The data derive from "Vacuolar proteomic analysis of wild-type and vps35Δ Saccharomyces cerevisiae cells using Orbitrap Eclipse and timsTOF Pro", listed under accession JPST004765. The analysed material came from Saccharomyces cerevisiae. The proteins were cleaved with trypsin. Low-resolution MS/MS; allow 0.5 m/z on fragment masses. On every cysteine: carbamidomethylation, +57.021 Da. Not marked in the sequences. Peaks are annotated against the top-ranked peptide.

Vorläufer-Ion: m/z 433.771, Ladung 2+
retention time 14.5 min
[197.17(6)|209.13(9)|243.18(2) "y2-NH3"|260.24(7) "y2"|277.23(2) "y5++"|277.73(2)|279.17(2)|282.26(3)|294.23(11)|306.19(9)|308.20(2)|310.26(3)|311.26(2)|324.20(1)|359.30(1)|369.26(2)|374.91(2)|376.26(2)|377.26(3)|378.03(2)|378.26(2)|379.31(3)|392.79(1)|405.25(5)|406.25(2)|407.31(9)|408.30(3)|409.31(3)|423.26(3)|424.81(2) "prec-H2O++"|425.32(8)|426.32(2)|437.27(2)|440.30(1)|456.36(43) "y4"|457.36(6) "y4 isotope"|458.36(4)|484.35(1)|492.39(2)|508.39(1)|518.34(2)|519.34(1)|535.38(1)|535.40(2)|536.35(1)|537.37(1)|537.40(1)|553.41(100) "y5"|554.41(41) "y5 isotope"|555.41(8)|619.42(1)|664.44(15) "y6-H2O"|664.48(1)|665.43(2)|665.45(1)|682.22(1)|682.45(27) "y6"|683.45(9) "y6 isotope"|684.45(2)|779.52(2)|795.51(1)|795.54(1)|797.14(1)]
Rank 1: ALEPPVIK (secure)
Mods: none
Formula: C41H71N9O11
Calculated mass: 865.5273 Da
Matched intensity: 64%
Backbone bonds with an ion: 4 of 7
From protein: Cell division control protein 42 (CDC42, P19073)
Measured neutral mass: 865.527 Da
Cleavage: one end was not made by the enzyme
Order not shown by the fragments: A1-L2, P5-V6, I7-K8